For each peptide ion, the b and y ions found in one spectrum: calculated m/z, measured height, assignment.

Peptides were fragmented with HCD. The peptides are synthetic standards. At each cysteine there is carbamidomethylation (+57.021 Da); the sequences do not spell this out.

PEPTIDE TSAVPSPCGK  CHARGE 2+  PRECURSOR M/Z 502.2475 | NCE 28
(645.30, 100) = y6
(260.12, 36) = b3
(461.22, 14) = y4
(359.19, 13) = b4
(815.41, 10) = y8
(323.15, 8) = y6 2+
(744.37, 7) = y7
(189.09, 7) = b2
(548.25, 3) = y5
(372.69, 2) = y7 2+
(902.44, 1) = y9
(364.16, 1) = y3
(204.13, 1) = y2
(543.28, 1) = b6
(857.38, 1) = b9
(147.11, 1) = y1

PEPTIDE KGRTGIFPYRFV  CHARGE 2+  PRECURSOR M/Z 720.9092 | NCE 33
(588.84, 100) = b10 2+
(760.45, 49) = b7
(1099.59, 38) = y9
(681.37, 37) = y5
(342.22, 35) = b3
(662.37, 27) = b11 2+
(828.44, 26) = y6
(998.55, 22) = y8
(265.15, 19) = y2
(656.86, 18) = y11 2+
(118.09, 17) = y1
(429.25, 16) = b8 2+
(613.38, 14) = b6
(628.35, 14) = y10 2+
(510.78, 13) = b9 2+
(1020.56, 12) = b9
(380.73, 8) = b7 2+
(421.26, 7) = y3
(443.27, 6) = b4
(500.29, 5) = b5
(584.32, 5) = y4
(186.12, 5) = b2
(941.52, 4) = y7
(307.19, 2) = b6 2+

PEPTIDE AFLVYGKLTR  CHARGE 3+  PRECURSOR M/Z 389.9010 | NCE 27
(737.43, 100) = y6
(369.22, 79) = y6 2+
(475.30, 65) = y8 2+
(574.37, 54) = y5
(418.75, 53) = y7 2+
(219.11, 22) = b2
(389.25, 19) = y3
(836.50, 19) = y7
(548.83, 14) = y9 2+
(517.35, 7) = y4
(287.69, 6) = y5 2+
(175.12, 5) = y1
(276.17, 5) = y2
(332.20, 2) = b3
(259.18, 2) = y4 2+
(949.58, 1) = y8
(431.27, 1) = b4

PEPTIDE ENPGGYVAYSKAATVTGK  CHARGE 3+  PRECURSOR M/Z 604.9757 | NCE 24
(785.42, 100) = y16 2+
(244.09, 23) = b2
(736.89, 18) = y15 2+
(708.38, 14) = y14 2+
(598.34, 12) = y12 2+
(548.80, 8) = y11 2+
(679.87, 7) = y13 2+
(513.28, 4) = y10 2+
(647.37, 3) = y7
(305.18, 2) = y3
(431.75, 2) = y9 2+
(576.34, 2) = y6
(505.30, 2) = y5
(204.13, 1) = y2
(1096.60, 1) = y11
(862.50, 1) = y9
(147.11, 1) = y1
(1025.56, 1) = y10
(388.24, 1) = y8 2+
(775.47, 1) = y8
(404.25, 1) = y4
(842.44, 1) = y17 2+
(398.17, 1) = b4
(341.15, 1) = b3
(1195.67, 1) = y12
(833.91, 1) = b17 2+
(788.36, 1) = b8
(618.25, 1) = b6
(455.19, 1) = b5

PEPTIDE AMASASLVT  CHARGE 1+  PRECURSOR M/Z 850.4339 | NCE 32
(203.08, 100) = b2
(361.15, 71) = b4
(274.12, 67) = b3
(519.22, 47) = b6
(432.19, 35) = b5
(632.31, 29) = b7
(219.13, 24) = y2
(731.38, 5) = b8

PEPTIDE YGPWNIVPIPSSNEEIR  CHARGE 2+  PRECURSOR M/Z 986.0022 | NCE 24
(1141.58, 100) = y10
(1240.65, 33) = y11
(830.42, 22) = b7
(931.45, 20) = y8
(731.35, 11) = b6
(1040.56, 6) = b9
(875.96, 5) = y15 2+
(1467.78, 5) = y13
(1353.74, 5) = y12
(618.27, 4) = b5
(288.20, 3) = y2
(1044.53, 2) = y9
(504.22, 2) = b4
(175.12, 2) = y1
(927.47, 1) = b8
(318.14, 1) = b3
(747.36, 1) = y6